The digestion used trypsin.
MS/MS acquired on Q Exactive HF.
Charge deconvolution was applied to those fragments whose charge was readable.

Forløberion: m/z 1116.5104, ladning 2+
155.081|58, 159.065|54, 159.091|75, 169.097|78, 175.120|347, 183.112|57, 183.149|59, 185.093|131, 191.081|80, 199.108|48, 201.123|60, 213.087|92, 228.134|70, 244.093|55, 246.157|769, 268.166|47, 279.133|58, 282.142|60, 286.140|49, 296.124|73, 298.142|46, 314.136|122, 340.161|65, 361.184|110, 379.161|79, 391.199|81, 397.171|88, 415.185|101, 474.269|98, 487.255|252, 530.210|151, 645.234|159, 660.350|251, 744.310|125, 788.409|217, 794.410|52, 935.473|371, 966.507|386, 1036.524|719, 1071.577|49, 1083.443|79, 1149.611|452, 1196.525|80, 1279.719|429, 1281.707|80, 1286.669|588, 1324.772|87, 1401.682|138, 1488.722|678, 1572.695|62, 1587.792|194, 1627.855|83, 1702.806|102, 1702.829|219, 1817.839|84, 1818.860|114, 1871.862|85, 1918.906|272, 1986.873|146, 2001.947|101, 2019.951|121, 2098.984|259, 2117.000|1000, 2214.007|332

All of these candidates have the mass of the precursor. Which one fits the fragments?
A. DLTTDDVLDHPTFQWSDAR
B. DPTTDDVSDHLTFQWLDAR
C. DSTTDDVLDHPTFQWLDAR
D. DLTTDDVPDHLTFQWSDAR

B = DPTTDDVSDHLTFQWLDAR. Matches among the b and y ions: 6 for A, 30 for B, 13 for C and 6 for D.

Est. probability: 99%
Peak annotations: y18 at 2117.000; y2 at 246.157; y8 at 1036.524; y12 at 1488.722; y10 at 1286.669; y9 at 1149.611; y7 at 935.473; y1 at 175.120; y16 at 1918.906; y18-H2O at 2098.984; y5 at 660.350; y14 at 1702.829; y6 at 788.409; y13 at 1587.792; b6 at 645.234; b5 at 530.210; b17 at 1986.873; y11 at 1401.682; a2 at 185.093; b7 at 744.310; b3 at 314.136; y17 at 2019.951; y3 at 361.184; b4 at 415.185; y17-H2O at 2001.947; y4 at 474.269; b2 at 213.087; b4-H2O at 397.171; b16 at 1871.862; y15 at 1817.839; b11 at 1196.525; b10 at 1083.443; imm. W at 159.091; b3-H2O at 296.124; b14 at 1572.695; y13²⁺ at 794.410; a3 at 286.140; internal PT at 199.108